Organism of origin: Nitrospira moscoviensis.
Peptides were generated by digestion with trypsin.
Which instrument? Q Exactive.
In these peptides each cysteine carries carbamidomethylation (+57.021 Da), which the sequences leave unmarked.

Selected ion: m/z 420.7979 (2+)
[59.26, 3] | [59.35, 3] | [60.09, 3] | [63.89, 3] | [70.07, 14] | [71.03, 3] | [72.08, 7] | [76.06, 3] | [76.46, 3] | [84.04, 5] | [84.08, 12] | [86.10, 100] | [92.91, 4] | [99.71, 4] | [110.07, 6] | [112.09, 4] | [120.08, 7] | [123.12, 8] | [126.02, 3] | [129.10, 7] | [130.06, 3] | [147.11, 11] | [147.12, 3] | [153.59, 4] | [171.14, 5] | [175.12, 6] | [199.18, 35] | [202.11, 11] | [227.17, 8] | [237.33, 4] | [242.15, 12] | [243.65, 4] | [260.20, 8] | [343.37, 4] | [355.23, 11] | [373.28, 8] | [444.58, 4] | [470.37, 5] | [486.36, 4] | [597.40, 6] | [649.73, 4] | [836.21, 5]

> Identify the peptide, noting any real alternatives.
LIQLLIK
Match probability: 0.95

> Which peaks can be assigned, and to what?
84.04 (Q-NH3 immonium), 84.08 (K-NH3 immonium), 86.10 (L/I immonium), 129.10 (y1-H2O), 147.11 (y1), 199.18 (a2), 227.17 (b2), 242.15 (int IQ), 260.20 (y2), 355.23 (b3), 373.28 (y3), 486.36 (y4), 597.40 (y5-NH3)

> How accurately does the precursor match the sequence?
Since the calculated m/z is 420.7995, the error works out to -3.8 ppm.

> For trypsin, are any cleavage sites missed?
The peptide contains none.

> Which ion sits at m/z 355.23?
The ion b3 accounts for m/z 355.23: the first 3 residues (LIQ), charge 1+.

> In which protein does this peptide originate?
SHOCT domain-containing protein (NITMOv2_0796, A0A0K2G8D0), residues 191 to 197.